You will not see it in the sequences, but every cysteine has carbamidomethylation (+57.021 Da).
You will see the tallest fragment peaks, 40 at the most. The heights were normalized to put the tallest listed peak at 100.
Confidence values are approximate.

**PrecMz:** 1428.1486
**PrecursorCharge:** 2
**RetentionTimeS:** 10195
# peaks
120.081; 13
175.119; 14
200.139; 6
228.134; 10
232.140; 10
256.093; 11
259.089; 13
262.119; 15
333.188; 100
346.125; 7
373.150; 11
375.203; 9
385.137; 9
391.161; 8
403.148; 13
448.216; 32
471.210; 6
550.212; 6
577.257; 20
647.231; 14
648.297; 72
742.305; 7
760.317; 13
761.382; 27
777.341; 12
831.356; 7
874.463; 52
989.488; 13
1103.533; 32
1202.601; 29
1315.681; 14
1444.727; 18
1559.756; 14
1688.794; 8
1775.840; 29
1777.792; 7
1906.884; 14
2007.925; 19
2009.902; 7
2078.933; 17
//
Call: GSEEFNLATMSEDEIVNDLIAEDTGR
Probability: 0.99
Also possible: none close
Modifications: none
Monoisotopic mass: 2854.2815 Da
Bond coverage: 21 of 25
Protein match: Exported protein (PMI0805, B4ET74)
Protein positions: 79-104
Taxon: Proteus mirabilis
Stretches of unproven order: G1-E4, N6-L7
Ion assignments: F immonium (120.081); y1 (175.119); int. NL-CO (200.139); int. NL (228.134); y2 (232.140); b3-H2O (256.093); int. FN (262.119); y3 (333.188); int. SEE (346.125); int. EFN-H2O (373.150); int. FNL (375.203); b4-H2O (385.137); int. EFN (391.161); b4 (403.148); y4 (448.216); b5 (550.212); y5 (577.257); b6-NH3 (647.231); y6 (648.297); b7-NH3 (760.317); y7 (761.382); b7 (777.341); b8-NH3 (831.356); y8 (874.463); y9 (989.488); y10 (1103.533); y11 (1202.601); y12 (1315.681); y13 (1444.727); y14 (1559.756); y15 (1688.794); y16 (1775.840); y17 (1906.884); y18 (2007.925); y19 (2078.933)

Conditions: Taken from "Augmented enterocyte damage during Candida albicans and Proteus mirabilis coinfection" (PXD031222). Organisms in this study: Candida albicans and Proteus mirabilis HI4320. Experimental condition: strain: HI4320; medium: KBM cell culture medium; treatment: none (unconditioned medium); time: 5 h. The sample was digested using trypsin. Spectra from Q Exactive HF.